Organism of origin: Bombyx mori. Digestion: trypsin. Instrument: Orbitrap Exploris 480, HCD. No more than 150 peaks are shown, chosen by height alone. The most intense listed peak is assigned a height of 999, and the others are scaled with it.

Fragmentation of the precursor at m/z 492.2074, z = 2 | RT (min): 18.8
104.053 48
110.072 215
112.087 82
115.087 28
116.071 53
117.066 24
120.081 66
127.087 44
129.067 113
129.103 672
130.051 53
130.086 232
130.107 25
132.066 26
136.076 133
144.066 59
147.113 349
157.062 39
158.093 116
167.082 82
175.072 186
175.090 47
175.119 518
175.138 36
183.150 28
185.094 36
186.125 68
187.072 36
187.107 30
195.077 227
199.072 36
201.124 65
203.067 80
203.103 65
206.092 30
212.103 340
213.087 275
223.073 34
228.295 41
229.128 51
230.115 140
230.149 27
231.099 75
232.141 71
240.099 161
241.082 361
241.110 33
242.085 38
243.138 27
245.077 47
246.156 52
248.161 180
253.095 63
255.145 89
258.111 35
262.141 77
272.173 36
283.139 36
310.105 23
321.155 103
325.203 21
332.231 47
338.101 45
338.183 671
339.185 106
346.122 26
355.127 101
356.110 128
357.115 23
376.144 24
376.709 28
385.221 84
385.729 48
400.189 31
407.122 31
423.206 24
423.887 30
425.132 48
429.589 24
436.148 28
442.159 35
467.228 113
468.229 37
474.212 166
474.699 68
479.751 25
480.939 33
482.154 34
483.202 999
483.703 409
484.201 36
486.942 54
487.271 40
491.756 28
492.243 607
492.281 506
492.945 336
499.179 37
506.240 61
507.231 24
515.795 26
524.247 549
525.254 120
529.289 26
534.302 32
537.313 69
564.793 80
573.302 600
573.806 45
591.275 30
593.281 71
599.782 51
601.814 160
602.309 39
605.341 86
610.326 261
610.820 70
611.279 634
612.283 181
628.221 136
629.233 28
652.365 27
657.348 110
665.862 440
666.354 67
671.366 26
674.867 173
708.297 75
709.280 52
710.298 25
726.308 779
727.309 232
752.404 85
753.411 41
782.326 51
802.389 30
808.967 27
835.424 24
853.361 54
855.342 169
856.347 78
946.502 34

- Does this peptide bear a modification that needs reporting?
  No, none.

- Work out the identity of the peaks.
  175.119 y1 +R | 338.183 y2 +Y | 467.228 y3 +E | 524.247 y4 +G | 611.279 y5 +S | 726.308 y6 +D | 855.342 y7 +E | 258.111 b2 +QE | 158.093 y1-NH3 | 321.155 y2-NH3 | 506.240 y4-H2O | 708.297 y6-H2O | 709.280 y6-NH3 | 240.099 b2-H2O | 241.082 b2-NH3 | 355.127 b3-H2O | 356.110 b3-NH3 | 442.159 b4-H2O | 499.179 b5-H2O | 628.221 b6-H2O | 230.115 a2 | 483.202 p-H2O^2+ | 175.072 internal DS-CO | 187.072 internal GE | 203.067 internal DS | 245.077 internal ED | 112.087 imm(R-NH3) | 136.076 imm(Y) | 242.085 b2-NH3 13C | 339.185 y2 13C | 357.115 b3-NH3 13C | 468.229 y3 13C | 483.703 p-H2O^2+ 13C | 484.201 p-H2O^2+ 13C2 | 525.254 y4 13C | 612.283 y5 13C | 727.309 y6 13C | 856.347 y7 13C

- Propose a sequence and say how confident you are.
  QEDSGEYR
Est. probability: 0.99
Competing matches: none found

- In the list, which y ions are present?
  y1, y2, y3, y4, y5, y6 and y7.

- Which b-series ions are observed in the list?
  b2.